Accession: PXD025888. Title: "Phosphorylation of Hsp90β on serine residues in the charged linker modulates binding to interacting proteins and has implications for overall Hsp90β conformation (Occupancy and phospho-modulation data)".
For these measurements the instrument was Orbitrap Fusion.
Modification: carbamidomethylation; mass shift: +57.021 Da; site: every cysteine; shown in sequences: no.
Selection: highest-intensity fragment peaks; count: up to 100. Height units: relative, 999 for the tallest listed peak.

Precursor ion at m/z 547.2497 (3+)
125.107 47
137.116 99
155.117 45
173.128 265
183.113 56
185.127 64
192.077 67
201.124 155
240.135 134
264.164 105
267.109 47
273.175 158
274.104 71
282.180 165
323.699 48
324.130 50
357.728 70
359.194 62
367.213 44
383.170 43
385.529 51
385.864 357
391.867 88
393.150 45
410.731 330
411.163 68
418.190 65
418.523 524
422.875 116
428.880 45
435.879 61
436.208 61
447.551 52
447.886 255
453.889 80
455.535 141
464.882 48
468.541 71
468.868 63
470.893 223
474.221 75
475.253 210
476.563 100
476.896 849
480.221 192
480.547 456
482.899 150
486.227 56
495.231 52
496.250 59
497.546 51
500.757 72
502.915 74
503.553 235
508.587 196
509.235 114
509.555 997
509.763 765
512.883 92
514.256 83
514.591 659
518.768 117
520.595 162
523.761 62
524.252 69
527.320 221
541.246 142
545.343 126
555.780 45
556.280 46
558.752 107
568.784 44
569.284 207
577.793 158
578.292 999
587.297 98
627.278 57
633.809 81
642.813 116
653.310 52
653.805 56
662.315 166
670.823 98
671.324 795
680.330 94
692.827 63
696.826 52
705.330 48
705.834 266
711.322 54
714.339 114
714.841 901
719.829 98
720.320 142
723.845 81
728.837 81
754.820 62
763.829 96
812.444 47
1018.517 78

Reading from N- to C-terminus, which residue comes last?
R, arginine.

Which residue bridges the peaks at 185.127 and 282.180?
The separation is 97.053, consistent with proline (P) at residue mass 97.053.

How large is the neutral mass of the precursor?
It is 1638.727 Da, since (m/z − 1.00728) × 3 gives that value.

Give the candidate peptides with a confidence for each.
LSGEHS(ph)ESSTPR(+10)PR(+10) (almost certain, 98%)

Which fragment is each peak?
ion	m/z
y1	185.13
y2	282.18
y4	545.34
y4^2+	273.18
y5^2+	323.70
y6^2+	367.21
y7^2+	410.73
y8^2+	475.25
y9^2+	558.75
y10^2+	627.28
y12^2+	720.32
y12^3+	480.55
y13^2+	763.83
y13^3+	509.56
b2	201.12
b5	524.25
y9-H3PO4	1018.52
y9-H3PO4^2+	509.76
y10-H3PO4^2+	578.29
y11-H3PO4^2+	642.81
y12-H3PO4^2+	671.32
y13-H3PO4^2+	714.84
y13-H2O^2+	754.82
b2-H2O	183.11
b3-H2O	240.14
a2	173.13
a5	496.25
parent-H3PO4^3+	514.59
parent-H2O^3+	541.25
int EH	267.11
int SGE	274.10
int GEH	324.13
int SGEH	411.16